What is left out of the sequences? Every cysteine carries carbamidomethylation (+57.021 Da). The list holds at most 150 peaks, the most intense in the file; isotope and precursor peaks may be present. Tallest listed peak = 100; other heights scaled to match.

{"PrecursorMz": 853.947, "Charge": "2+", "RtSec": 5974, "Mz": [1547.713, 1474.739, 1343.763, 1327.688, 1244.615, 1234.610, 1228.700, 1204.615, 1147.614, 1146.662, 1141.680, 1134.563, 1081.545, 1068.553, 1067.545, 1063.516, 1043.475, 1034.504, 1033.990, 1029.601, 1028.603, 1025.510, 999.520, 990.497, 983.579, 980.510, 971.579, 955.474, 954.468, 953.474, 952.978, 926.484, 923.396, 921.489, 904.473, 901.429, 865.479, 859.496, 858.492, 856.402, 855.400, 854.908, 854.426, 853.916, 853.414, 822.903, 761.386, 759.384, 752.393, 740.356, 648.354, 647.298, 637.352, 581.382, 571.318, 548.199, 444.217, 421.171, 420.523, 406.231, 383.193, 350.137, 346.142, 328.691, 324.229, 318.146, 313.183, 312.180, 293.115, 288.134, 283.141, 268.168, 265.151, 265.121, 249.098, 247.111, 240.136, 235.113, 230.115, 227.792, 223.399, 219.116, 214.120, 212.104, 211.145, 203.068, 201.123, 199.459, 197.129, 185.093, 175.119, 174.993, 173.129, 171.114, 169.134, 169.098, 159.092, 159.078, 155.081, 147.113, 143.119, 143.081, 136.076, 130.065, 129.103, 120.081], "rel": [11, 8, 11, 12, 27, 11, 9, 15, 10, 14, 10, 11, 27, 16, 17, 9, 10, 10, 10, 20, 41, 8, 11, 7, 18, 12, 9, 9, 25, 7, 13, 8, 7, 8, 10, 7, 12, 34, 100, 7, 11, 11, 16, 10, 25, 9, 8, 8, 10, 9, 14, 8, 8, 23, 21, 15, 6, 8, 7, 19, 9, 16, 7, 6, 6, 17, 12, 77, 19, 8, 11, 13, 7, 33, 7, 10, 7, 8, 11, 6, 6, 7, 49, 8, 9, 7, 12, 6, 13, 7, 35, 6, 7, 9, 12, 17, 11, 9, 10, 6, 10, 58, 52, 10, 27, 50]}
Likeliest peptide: EYADSLGIPILETSAK, high, 99%
Monoisotopic mass: 1705.8774 Da | Matched intensity: 29% | Bond coverage: 10 of 15 | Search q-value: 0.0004
Annotation: y1-H2O 129.103; imm. Y 136.076; y1 147.113; y2-NH3 201.123; a2 265.121; internal GIP 268.168; b2 293.115; internal IPI 324.229; b3-H2O 346.142; internal YAD 350.137; y4 406.231; b5-H2O 548.199; y6 648.354; y8 858.492; y8 M+1 859.496; y9 971.579; y10 1028.603; y10 M+1 1029.601; y11 1141.680; y12 1228.700; y13 1343.763

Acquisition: Cleaved with trypsin. Measurements were performed with Q Exactive HF as the instrument.